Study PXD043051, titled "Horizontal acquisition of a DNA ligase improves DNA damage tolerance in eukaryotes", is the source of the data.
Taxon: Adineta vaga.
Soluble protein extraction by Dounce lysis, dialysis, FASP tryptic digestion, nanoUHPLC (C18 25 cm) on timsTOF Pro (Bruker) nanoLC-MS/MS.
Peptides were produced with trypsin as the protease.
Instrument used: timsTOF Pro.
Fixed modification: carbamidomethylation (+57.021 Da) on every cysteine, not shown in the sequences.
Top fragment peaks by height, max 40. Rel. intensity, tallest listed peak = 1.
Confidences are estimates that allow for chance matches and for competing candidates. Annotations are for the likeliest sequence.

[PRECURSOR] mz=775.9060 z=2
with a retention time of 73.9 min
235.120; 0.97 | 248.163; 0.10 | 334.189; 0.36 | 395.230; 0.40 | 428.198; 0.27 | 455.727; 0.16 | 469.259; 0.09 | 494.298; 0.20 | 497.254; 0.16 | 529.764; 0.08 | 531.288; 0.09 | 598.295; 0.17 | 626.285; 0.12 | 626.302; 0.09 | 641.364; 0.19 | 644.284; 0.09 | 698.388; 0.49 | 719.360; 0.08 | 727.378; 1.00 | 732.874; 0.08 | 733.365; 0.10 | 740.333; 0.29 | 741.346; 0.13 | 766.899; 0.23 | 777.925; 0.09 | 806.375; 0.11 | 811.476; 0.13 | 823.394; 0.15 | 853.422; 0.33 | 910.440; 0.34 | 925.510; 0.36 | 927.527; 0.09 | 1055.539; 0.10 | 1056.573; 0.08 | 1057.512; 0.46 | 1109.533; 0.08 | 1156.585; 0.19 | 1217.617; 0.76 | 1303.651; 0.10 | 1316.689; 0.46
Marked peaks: 235.12: b2, 248.16: y2, 334.19: b3, 395.23: y3, 455.73: b8^2+, 469.26: a4, 494.30: y4, 497.25: b4, 626.29: b5, 641.36: y5, 698.39: y6, 727.38: y12^2+, 740.33: b6, 766.90: precursor-18^2+, 811.48: y7, 853.42: b7, 910.44: b8, 925.51: y8, 1057.51: b9, 1156.59: b10, 1217.62: y10, 1303.65: b11, 1316.69: y11
Sequence: PHVYENIGFVFTK
Estimated confidence: 0.99
Modified residues: none
Formula: C75H107N17O19
Monoisotopic mass: 1549.7929 Da
Backbone bonds with an ion: 11 of 12
Precursor neutral mass: 1549.797 Da
Peptide ends: one end was not made by the enzyme